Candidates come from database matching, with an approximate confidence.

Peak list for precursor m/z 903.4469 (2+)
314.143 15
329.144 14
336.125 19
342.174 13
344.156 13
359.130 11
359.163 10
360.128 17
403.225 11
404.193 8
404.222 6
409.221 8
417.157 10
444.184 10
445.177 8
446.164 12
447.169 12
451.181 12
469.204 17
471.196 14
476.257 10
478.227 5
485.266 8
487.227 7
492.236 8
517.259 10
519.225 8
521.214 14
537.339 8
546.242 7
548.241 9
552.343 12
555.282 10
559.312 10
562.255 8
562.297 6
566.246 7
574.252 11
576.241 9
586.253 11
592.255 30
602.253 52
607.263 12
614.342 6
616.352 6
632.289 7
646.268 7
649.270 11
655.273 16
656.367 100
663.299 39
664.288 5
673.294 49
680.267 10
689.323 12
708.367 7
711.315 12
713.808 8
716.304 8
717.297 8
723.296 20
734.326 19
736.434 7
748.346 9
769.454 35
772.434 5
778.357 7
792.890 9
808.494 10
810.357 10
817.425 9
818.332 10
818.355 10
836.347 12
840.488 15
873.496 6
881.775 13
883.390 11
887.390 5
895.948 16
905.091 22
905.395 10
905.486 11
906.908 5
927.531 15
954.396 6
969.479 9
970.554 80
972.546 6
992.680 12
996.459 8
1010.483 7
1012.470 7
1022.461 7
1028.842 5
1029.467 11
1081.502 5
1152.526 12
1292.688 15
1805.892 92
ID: GVDGWSAYPTGVAWALR (prob. 90%)
Intensity explained: 24% | Cleavages seen: 7 of 16 | Precursor neutral mass: 1804.879 Da | Order not shown by the fragments: G1-G4, W5-S6, G11-V12, A13-R17
Interpreted peaks:
- 329.144: b4
- 602.253: b6
- 616.352: y5
- 655.273: b7-H2O
- 673.294: b7
- 772.434: y7
- 818.355: b8-H2O
- 836.347: b8
- 873.496: y8
- 970.554: y9
- 1805.892: precursor

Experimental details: The proteins were cleaved with trypsin.